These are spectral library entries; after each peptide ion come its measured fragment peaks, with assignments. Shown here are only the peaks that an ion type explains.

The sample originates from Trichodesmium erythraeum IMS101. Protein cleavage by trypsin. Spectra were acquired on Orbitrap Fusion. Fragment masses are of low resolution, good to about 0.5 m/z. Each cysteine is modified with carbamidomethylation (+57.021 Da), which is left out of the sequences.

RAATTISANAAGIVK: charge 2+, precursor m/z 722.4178
129.3	231 (a1 or y1-H2O)
147.1	480 (y1)
443.8	256 (b9++)
479.3	333 (b10++)
597.3	525 (b6-NH3)
614.4	397 (b6)
672.2	433 (y7)
886.5	739 (b9)
887.5	390 (b9 M+1)
957.5	268 (b10)
1028.5	273 (b11)
1085.5	999 (b12)
1086.6	752 (b12 M+1)
Conf.: 99%